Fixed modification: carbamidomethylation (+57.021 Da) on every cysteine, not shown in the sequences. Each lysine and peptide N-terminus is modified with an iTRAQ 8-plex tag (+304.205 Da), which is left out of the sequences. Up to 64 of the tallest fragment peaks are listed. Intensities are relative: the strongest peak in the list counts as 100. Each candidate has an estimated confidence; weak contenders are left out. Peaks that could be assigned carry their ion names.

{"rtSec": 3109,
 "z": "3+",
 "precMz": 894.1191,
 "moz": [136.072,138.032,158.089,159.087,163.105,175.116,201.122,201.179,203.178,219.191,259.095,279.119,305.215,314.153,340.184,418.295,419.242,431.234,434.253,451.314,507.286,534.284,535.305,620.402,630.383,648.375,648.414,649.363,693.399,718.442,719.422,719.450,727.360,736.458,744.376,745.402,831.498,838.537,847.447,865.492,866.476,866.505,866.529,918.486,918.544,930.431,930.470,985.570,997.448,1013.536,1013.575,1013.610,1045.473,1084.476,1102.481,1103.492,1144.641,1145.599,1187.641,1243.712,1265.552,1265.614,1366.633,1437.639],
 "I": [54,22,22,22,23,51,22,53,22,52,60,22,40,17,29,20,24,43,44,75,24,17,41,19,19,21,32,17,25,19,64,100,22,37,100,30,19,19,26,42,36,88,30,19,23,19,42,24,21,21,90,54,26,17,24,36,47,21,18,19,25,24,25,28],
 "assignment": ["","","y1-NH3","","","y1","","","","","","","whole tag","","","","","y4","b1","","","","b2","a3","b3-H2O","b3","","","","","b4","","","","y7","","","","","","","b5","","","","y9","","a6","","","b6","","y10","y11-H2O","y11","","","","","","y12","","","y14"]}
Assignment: ETLAFFMVATYGDGEPTDNAAR
Confidence in the match: 99%
Molecular formula: C111[13C]7H178N29[15N]O39S | Theoretical neutral mass: 2679.2793 Da | Error: +20.9 ppm | Intensity explained: 37% | Bonds covered: 14 of 21 | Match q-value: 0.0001 | Measured neutral mass: 2679.335 Da | Order not shown by the fragments: M7-V8, A9-T10, G14-E15, P16-D18, N19-A21

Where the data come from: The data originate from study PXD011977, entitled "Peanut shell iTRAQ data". Species of origin: Arachis hypogaea. Recorded for this sample: run type: fraction series; material: shell; extract: high-pH reversed-phase peptide fraction; itraq channels: mixed treatment conditions. Proteins were subjected to digestion with trypsin. Data acquired on TripleTOF 5600.